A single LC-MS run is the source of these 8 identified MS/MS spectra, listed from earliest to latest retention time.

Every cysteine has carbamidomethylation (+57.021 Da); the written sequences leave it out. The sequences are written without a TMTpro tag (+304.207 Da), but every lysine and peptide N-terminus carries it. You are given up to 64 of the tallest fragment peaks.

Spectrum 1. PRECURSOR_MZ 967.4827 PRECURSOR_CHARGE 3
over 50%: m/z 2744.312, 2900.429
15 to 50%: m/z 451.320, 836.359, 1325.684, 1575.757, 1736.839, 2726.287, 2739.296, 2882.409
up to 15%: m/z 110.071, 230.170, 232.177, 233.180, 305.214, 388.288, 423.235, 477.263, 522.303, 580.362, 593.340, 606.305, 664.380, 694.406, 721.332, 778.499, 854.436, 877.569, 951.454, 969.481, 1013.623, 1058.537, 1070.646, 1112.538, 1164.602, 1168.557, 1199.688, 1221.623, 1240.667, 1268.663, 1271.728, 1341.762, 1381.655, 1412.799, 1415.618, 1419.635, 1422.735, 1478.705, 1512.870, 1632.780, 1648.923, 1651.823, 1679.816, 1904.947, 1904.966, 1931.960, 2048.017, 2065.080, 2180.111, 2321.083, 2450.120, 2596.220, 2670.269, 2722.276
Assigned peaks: 305.21 [whole tag]; 451.32 [y1]; 477.26 [b2]; 580.36 [y2]; 606.31 [b3]; 694.41 [y3]; 721.33 [b4]; 836.36 [b5]; 854.44 [y4]; 951.45 [y5-NH3]; 1164.60 [y7]; 1221.62 [y8]; 1240.67 [a6]; 1268.66 [b6]; 1325.68 [b7]; 1381.66 [y9]; 1422.74 [b8]; 1478.71 [y10]; 1575.76 [y11]; 1632.78 [y12]; 1651.82 [a10]; 1679.82 [b10]; 1736.84 [b11]; 2065.08 [y13]; 2180.11 [y14]; 2321.08 [b16]; 2450.12 [b17]; 2900.43 [p]
Best candidate: GDEDDKGPPCGPVNCNEK (prob. 0.99)

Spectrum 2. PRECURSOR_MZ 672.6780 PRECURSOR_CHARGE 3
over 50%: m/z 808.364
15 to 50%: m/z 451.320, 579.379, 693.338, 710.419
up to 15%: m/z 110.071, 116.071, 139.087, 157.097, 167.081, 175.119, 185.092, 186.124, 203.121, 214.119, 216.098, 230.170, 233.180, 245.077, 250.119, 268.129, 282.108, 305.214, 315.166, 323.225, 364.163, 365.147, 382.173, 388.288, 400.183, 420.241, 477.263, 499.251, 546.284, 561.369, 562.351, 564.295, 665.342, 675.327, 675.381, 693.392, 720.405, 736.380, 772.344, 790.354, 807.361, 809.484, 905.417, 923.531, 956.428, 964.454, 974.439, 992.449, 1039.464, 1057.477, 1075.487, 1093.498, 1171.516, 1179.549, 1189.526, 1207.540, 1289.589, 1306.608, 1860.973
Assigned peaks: 157.10 [int(PS-CO)]; 167.08 [int(PS-H2O)]; 185.09 [int(PS)]; 186.12 [int(NV-CO)]; 214.12 [int(NV)]; 216.10 [int(TN)]; 245.08 [int(ED)]; 305.21 [whole tag]; 315.17 [int(TNV)]; 400.18 [int(PSTN)]; 420.24 [b1]; 451.32 [y1]; 477.26 [b2]; 499.25 [int(PSTNV)]; 546.28 [b3-H2O]; 561.37 [y2-H2O]; 562.35 [y2-NH3]; 564.30 [b3]; 579.38 [y2]; 665.34 [a4]; 675.33 [b4-H2O]; 693.34 [b4]; 693.39 [y3-NH3]; 710.42 [y3]; 790.35 [b5-H2O]; 808.36 [b5]; 809.48 [y4]; 905.42 [b6]; 923.53 [y5]; 964.45 [a7]; 974.44 [b7-H2O]; 992.45 [b7]; 1075.49 [b8-H2O]; 1093.50 [b8]; 1179.55 [a9]; 1189.53 [b9-H2O]; 1207.54 [b9]; 1289.59 [b10-NH3]; 1306.61 [b10]
Best candidate: DGSEDPSTNVMQK (prob. 0.99)

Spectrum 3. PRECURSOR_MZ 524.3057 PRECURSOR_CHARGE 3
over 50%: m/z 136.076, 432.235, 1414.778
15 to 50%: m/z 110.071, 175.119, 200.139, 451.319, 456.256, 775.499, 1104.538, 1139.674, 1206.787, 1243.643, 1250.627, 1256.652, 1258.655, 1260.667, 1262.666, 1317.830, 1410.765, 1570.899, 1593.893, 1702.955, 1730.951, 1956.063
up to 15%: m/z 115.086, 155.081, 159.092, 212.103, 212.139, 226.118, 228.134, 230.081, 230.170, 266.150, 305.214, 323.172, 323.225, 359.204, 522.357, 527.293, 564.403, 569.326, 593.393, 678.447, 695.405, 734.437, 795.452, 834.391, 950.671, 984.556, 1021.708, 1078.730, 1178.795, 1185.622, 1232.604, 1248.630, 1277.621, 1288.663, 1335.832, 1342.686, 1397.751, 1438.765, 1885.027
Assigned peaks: 159.09 [imm(W)]; 175.12 [y1]; 305.21 [whole tag]; 432.24 [y3]; 834.39 [y7]; 1139.67 [b5]; 1570.90 [p]
Best candidate: KGMVDWAR (prob. 0.90)

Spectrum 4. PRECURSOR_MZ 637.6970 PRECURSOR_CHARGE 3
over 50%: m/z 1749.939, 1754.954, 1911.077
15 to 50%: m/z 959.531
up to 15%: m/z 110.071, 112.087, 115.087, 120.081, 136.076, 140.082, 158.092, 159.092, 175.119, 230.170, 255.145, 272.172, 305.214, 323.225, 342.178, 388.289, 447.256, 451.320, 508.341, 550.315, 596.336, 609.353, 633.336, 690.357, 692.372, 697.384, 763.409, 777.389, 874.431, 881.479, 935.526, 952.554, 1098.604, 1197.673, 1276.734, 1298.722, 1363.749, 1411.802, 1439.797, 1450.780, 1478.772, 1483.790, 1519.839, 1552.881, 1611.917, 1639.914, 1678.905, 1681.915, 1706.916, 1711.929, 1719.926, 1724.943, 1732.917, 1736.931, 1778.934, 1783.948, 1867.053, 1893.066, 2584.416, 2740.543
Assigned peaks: 112.09 [imm(R-NH3)]; 120.08 [imm(F)]; 136.08 [imm(Y)]; 158.09 [y1-NH3]; 175.12 [y1]; 255.15 [y2-NH3]; 272.17 [y2]; 305.21 [whole tag]; 342.18 [y3-NH3]; 596.34 [b3]; 692.37 [y6]; 697.38 [b4]; 763.41 [y7]; 935.53 [b6-NH3]; 952.55 [b6]; 959.53 [y9]; 1098.60 [y10-NH3]; 1197.67 [y11-NH3]; 1276.73 [b10]; 1298.72 [y12-NH3]; 1411.80 [a11]; 1439.80 [b11]; 1519.84 [y14]; 1552.88 [b12]; 1611.92 [a13]; 1639.91 [b13]; 1719.93 [b14-NH3]; 1911.08 [p]
Best candidate: SGFTVRPVAGYLSPR (prob. 0.99)

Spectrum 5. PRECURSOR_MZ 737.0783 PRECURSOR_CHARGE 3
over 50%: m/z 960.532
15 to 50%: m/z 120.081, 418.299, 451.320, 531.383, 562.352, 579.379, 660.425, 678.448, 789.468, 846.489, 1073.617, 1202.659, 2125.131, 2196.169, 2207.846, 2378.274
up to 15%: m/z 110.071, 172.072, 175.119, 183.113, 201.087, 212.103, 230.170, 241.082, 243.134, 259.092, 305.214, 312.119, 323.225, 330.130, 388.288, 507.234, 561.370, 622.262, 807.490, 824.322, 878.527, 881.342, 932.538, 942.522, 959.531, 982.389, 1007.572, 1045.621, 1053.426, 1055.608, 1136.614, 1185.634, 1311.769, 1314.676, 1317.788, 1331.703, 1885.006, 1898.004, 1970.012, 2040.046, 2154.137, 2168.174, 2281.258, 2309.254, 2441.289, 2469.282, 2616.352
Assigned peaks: 172.07 [int(GN)]; 201.09 [int(EA)]; 241.08 [int(EE-H2O)]; 243.13 [int(LE)]; 259.09 [int(EE)]; 305.21 [whole tag]; 312.12 [int(EEA-H2O)]; 330.13 [int(EEA)]; 418.30 [b1]; 451.32 [y1]; 531.38 [b2]; 561.37 [y2-H2O]; 562.35 [y2-NH3]; 579.38 [y2]; 660.43 [b3]; 678.45 [y3]; 789.47 [b4]; 807.49 [y4]; 846.49 [b5]; 878.53 [y5]; 932.54 [a6]; 942.52 [b6-H2O]; 960.53 [b6]; 1007.57 [y6]; 1045.62 [a7]; 1055.61 [b7-H2O]; 1073.62 [b7]; 1136.61 [y7]; 1185.63 [b8-NH3]; 1202.66 [b8]; 1314.68 [b9-NH3]; 1331.70 [b9]
Best candidate: LLEEGNIEEAEVQK (prob. 0.99)

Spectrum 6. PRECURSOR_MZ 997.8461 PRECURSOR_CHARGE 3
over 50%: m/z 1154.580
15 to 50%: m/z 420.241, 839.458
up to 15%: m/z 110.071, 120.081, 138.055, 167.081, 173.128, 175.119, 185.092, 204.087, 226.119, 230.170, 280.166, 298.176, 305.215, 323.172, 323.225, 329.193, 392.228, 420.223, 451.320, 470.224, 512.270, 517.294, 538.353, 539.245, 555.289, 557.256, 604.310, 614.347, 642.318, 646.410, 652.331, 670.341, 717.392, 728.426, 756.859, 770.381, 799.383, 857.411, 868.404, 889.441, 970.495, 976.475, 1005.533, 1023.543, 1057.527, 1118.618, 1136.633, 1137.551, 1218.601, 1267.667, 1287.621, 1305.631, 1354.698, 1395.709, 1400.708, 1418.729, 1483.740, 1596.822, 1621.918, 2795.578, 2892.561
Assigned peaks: 167.08 [int(PS-H2O)]; 175.12 [y1]; 185.09 [int(PS)]; 226.12 [int(PQ)]; 280.17 [int(PSL-H2O)]; 298.18 [int(PSL)]; 305.22 [whole tag]; 323.17 [int(PPQ)]; 329.19 [y3]; 420.22 [int(PPPQ)]; 420.24 [b1]; 470.22 [int(PSLGD)]; 517.29 [b2]; 555.29 [y5]; 557.26 [int(PSLGDS)]; 604.31 [int(PPPQPS)]; 614.35 [b3]; 642.32 [y6]; 770.38 [y7]; 839.46 [b5]; 857.41 [y8]; 970.50 [y9]; 1005.53 [b7-H2O]; 1023.54 [b7]; 1057.53 [y10]; 1118.62 [b8-H2O]; 1136.63 [b8]; 1137.55 [y11-NH3]; 1154.58 [y11]; 1267.67 [y12]; 1354.70 [y13]; 1395.71 [b11]; 1483.74 [y14]; 1596.82 [y15]
Best candidate: DPPPQPSLGDSLESIPSLSQSPEPGR (prob. 0.99)

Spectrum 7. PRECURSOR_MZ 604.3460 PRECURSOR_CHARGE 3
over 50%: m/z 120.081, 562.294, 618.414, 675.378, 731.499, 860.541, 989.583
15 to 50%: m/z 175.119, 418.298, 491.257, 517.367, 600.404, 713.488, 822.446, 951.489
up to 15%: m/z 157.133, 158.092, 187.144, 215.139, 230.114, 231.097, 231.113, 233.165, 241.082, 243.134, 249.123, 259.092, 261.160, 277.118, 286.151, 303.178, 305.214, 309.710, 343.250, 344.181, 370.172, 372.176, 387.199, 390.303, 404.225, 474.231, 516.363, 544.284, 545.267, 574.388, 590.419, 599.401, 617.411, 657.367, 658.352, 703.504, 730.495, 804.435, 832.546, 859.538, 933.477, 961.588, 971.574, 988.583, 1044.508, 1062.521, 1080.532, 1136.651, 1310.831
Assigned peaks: 120.08 [imm(F)]; 158.09 [y1-NH3]; 175.12 [y1]; 187.14 [int(TL-CO)]; 215.14 [int(TL)]; 230.11 [int(TQ)]; 231.10 [int(EE-CO)]; 233.17 [int(FL-CO)]; 241.08 [int(EE-H2O)]; 243.13 [int(LE)]; 249.12 [int(EF-CO)]; 259.09 [int(EE)]; 261.16 [int(FL)]; 277.12 [int(EF)]; 286.15 [y2-NH3]; 303.18 [y2]; 305.21 [whole tag]; 344.18 [int(TLE)]; 372.18 [int(LEE)]; 387.20 [y3-NH3]; 390.30 [a1]; 404.23 [y3]; 418.30 [b1]; 474.23 [y4-NH3]; 491.26 [y4]; 517.37 [b2]; 544.28 [y5-H2O]; 545.27 [y5-NH3]; 562.29 [y5]; 590.42 [a3]; 600.40 [b3-H2O]; 618.41 [b3]; 657.37 [y6-H2O]; 658.35 [y6-NH3]; 675.38 [y6]; 703.50 [a4]; 713.49 [b4-H2O]; 731.50 [b4]; 804.44 [y7-H2O]; 822.45 [y7]; 832.55 [a5]; 860.54 [b5]; 933.48 [y8-H2O]; 951.49 [y8]; 961.59 [a6]; 971.57 [b6-H2O]; 989.58 [b6]; 1062.52 [y9-H2O]; 1080.53 [y9]; 1136.65 [b7]
Best candidate: LVTLEEFLASTQR (prob. 0.99)

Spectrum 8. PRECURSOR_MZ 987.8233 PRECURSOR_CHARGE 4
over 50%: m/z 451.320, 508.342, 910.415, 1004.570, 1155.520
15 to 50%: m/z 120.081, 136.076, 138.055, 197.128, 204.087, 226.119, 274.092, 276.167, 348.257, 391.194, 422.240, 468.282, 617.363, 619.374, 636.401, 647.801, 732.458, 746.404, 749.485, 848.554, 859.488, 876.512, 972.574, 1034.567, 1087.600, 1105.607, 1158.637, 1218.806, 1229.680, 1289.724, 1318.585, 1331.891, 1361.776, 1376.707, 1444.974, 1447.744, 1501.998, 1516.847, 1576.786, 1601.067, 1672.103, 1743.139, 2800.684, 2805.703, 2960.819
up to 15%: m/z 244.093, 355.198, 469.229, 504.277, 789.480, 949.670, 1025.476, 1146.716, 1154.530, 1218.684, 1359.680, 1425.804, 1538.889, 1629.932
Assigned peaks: 355.20 [int(PASV)]; 422.24 [int(PQPV)]; 451.32 [y1]; 468.28 [int(PASVI)]; 469.23 [int(IPEE)]; 508.34 [y2]; 619.37 [b4]; 636.40 [y3]; 732.46 [b5]; 749.49 [y4]; 789.48 [b6]; 848.55 [y5]; 876.51 [b7]; 1004.57 [b8]; 1146.72 [y8]; 1229.68 [b10]; 1425.80 [b12]; 1538.89 [b13]
Best candidate: GSGLLGSQPQPVIPASVIPEELISQAQVVLQGK (prob. 0.90)

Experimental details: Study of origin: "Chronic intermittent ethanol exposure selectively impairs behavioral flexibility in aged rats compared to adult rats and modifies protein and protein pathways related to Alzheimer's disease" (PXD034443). Biological source: Rattus norvegicus. Sample details: material: hippocampus; time: young adult (8 weeks old at start); tmt mix: ethanol gavage and water gavage rats; fraction: 15. The protease here was trypsin. Data were collected on Q Exactive HF.